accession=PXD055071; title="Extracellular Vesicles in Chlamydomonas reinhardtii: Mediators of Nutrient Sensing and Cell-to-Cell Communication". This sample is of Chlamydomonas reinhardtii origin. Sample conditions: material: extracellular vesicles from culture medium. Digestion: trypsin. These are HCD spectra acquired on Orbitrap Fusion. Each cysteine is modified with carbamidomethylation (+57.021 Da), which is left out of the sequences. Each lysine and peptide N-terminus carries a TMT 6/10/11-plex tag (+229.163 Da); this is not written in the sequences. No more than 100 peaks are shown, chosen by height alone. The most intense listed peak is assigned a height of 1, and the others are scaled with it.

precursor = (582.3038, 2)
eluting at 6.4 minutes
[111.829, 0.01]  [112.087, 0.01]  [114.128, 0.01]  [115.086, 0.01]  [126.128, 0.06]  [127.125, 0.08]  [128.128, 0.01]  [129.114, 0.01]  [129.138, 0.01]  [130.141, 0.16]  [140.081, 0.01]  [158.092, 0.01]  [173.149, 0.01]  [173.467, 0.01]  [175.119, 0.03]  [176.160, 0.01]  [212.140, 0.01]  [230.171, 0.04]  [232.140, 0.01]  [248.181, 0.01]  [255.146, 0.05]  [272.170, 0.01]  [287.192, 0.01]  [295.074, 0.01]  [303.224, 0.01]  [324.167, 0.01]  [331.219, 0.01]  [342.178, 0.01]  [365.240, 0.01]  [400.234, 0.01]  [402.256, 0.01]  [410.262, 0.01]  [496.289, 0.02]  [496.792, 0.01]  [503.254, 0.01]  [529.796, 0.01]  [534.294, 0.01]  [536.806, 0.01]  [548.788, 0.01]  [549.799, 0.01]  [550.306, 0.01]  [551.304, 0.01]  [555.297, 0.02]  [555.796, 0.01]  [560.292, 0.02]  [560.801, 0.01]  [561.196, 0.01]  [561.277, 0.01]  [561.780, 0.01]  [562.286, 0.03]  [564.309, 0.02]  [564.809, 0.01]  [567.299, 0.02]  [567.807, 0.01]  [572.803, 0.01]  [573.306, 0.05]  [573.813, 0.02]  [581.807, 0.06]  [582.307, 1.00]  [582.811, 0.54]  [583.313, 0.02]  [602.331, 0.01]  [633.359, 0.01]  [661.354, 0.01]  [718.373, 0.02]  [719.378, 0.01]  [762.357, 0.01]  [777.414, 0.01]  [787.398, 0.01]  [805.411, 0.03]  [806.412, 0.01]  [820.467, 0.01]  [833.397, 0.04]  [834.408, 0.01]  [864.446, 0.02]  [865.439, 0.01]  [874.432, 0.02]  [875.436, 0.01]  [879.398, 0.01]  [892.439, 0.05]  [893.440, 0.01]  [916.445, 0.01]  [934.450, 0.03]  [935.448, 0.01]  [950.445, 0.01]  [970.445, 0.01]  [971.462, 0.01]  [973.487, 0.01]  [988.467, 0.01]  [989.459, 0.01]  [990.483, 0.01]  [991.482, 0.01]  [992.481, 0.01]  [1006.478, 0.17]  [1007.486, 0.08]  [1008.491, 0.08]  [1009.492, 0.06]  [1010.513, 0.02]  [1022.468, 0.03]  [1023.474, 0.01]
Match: TACVGSSPR
ID confidence: secure
Monoisotopic mass: 1162.5967 Da
Precursor error: -3.2 ppm
From protein: ENTH domain-containing protein (CHLRE_09g393136v5, A0A2K3DEC1)
Residues: 64-72
Residues the ladder does not order: none
Fragment assignments:
175.119  y(1)
272.170  y(2)
503.254  y(5)
602.331  y(6)
762.357  y(7)
833.397  y(8)
331.219  b(1)
402.256  b(2)
562.286  b(3)
661.354  b(4)
718.373  b(5)
805.411  b(6)
892.439  b(7)
158.092  y(1)-NH3
255.146  y(2)-NH3
342.178  y(3)-NH3
787.398  b(6)-H2O
874.432  b(7)-H2O
303.224  a(1)
534.294  a(3)
633.359  a(4)
777.414  a(6)
864.446  a(7)
573.306  precursor-H2O(2+)
582.307  precursor(2+)
112.087  immonium R-NH3
129.114  immonium R
230.171  tag ion
126.128  tag reporter
127.125  tag reporter
128.128  tag reporter
129.138  tag reporter
130.141  tag reporter
573.813  precursor-H2O(2+) M+1
582.811  precursor(2+) M+1
583.313  precursor(2+) M+2
719.378  b(5) M+1
806.412  b(6) M+1
875.436  b(7)-H2O M+1
893.440  b(7) M+1